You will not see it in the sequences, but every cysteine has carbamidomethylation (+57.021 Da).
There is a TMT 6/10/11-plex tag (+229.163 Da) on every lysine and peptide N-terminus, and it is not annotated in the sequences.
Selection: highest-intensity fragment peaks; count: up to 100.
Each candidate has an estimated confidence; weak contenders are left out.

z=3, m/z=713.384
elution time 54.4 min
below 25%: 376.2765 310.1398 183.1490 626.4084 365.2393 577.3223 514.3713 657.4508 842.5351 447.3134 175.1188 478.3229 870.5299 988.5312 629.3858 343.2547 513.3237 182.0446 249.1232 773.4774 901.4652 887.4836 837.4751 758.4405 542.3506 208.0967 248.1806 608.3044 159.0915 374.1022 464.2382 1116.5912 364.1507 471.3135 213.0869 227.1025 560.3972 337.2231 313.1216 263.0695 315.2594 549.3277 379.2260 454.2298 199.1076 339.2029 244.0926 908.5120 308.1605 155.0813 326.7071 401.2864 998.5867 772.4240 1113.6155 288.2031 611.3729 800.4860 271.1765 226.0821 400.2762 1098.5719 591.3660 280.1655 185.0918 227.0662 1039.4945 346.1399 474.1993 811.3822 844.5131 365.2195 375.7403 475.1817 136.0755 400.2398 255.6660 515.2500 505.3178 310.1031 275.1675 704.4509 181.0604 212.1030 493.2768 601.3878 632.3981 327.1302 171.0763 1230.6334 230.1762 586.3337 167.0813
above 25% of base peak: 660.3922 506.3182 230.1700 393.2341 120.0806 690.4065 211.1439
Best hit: M(+15.99)SLLFANQTEEDILLR, probability 99%
Calculated mass: 2137.1292 Da; Matched intensity: 30%; Bonds covered: 13 of 15; Source protein: NADH-cytochrome b5 reductase 2 (Cyb5r2, Q6AY12); Location: 179-194; Observed mass: 2137.130 Da; Residues whose order the peaks leave open: M1-S2, E11-D12
Marked peaks: 120.0806 imm(F) | 175.1188 y1 | 230.1700 tag ion | 271.1765 y2-NH3 | 288.2031 y2 | 400.2398 b2-CH4SO | 401.2864 y3 | 464.2382 b2 | 513.3237 b3-CH4SO | 514.3713 y4 | 549.3277 a3 | 577.3223 b3 | 626.4084 b4-CH4SO | 690.4065 b4 | 758.4405 y6 | 773.4774 b5-CH4SO | 837.4751 b5 | 844.5131 b6-CH4SO | 887.4836 y7 | 908.5120 b6 | 988.5312 y8 | 1098.5719 y9-H2O | 1116.5912 y9 | 1230.6334 y10

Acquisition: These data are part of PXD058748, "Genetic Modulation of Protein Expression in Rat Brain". Sample source (organism): Rattus norvegicus. Sample conditions: material: whole brain. Cleavage enzyme: trypsin. Fragment spectra were generated by HCD and measured on Orbitrap Fusion.